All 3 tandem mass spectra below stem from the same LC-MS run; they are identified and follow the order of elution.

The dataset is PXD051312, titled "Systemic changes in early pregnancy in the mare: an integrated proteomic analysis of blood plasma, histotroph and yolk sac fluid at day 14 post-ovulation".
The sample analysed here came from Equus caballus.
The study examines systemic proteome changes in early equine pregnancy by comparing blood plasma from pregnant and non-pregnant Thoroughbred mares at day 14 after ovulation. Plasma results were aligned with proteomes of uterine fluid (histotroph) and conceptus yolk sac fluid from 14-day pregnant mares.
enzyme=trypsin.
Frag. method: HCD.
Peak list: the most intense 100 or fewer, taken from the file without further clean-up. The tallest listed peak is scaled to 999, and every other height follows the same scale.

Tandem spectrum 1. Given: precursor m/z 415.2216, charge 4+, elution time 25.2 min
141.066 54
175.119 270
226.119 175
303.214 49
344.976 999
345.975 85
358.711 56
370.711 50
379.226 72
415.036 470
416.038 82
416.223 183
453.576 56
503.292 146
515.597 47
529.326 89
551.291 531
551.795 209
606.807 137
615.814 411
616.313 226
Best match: LADKESQEQGLRQR
ID confidence: 0.90
Intensity explained: 46% | Observed mass: 1656.857 Da
Fragment annotation:
551.291 → y9(2+)
615.814 → y10(2+)
175.119 → y1
616.313 → y10(2+) 13C
551.795 → y9(2+) 13C
606.807 → y10-H2O(2+)
379.226 → y6(2+)
453.576 → y11(3+)
370.711 → y6-NH3(2+)
515.597 → y13(3+)

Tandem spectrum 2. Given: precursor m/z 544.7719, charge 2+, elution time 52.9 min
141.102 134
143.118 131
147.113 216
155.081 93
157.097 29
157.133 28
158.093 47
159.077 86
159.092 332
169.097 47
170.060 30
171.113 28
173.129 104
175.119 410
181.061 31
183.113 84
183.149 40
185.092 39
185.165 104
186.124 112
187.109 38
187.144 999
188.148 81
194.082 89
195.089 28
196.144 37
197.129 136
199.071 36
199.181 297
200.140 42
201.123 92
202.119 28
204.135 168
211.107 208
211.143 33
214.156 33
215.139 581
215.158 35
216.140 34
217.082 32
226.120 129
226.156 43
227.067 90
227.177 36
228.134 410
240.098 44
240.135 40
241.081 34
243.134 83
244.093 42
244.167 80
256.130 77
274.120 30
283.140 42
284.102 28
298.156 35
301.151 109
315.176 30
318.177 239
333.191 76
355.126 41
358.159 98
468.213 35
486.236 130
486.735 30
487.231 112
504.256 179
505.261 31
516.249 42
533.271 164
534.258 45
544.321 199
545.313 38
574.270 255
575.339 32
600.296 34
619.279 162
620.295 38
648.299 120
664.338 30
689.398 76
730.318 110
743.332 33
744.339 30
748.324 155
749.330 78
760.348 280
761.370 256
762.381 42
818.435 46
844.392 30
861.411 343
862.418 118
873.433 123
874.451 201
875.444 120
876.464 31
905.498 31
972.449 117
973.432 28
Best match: VQLEDWNGK
ID confidence: 0.99
Intensity explained: 32% | Observed mass: 1087.529 Da
Fragment annotation:
228.134 → b2
861.411 → y7
159.092 → immonium W
318.177 → y3
147.113 → y1
211.107 → b2-NH3
504.256 → y4
204.135 → y2
619.279 → y5
748.324 → y6
486.236 → y8-H2O(2+)
862.418 → y7 13C
972.449 → y8-NH3
487.231 → y4-NH3
186.124 → y2-H2O
730.318 → y6-H2O
301.151 → y3-NH3
358.159 → LED internal
749.330 → y6 13C
200.140 → a2
187.109 → y2-NH3
505.261 → y4 13C
486.735 → y8-H2O(2+) 13C

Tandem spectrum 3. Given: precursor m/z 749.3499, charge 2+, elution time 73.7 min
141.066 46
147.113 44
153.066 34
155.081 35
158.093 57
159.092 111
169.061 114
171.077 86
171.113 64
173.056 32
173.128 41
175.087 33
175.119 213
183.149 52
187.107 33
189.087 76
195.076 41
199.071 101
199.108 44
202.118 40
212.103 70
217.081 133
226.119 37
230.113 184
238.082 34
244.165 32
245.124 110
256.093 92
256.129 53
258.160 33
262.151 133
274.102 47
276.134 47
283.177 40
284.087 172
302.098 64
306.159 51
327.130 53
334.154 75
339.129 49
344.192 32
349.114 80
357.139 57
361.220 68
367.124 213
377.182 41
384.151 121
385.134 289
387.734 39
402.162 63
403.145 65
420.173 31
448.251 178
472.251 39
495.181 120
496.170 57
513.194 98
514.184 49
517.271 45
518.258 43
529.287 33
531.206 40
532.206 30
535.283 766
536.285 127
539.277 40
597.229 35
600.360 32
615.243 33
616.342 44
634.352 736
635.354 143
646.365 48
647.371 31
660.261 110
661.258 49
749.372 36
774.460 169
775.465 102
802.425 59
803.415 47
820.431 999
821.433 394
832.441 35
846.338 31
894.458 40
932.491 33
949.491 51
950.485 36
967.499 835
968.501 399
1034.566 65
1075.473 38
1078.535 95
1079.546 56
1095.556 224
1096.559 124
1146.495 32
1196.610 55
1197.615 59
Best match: EGDTQFWVSSVSR
ID confidence: 0.99
Intensity explained: 75% | Observed mass: 1496.685 Da
Fragment annotation:
820.431 → y7
967.499 → y8
535.283 → y5
634.352 → y6
968.501 → y8 13C
821.433 → y7 13C
385.134 → b4-H2O
1095.556 → y9
175.119 → y1
230.113 → TQ internal
448.251 → y4
284.087 → b3-H2O
635.354 → y6 13C
217.081 → DT internal
262.151 → y2
536.285 → y5 13C
1096.559 → y9 13C
169.061 → b2-H2O
159.092 → immonium W
245.124 → y2-NH3
660.261 → b6-H2O
199.071 → DT-H2O internal
513.194 → b5-H2O
1078.535 → y9-NH3
189.087 → DT-CO internal
334.154 → FW internal
212.103 → TQ-H2O internal
361.220 → y3
403.145 → b4
302.098 → b3
402.162 → GDTQ internal
802.425 → y7-H2O
1197.615 → y10 13C
158.093 → y1-NH3
1079.546 → y9-NH3 13C
1196.610 → y10
949.491 → y8-H2O
306.159 → FW-CO internal
274.102 → a3
276.134 → QF internal
517.271 → y5-H2O
616.342 → y6-H2O
518.258 → y5-NH3
377.182 → TQF internal
539.277 → y9-H2O(2+)
202.118 → TQ-CO internal
531.206 → b5
187.107 → VS internal
344.192 → y3-NH3
173.056 → GD internal
846.338 → b7-H2O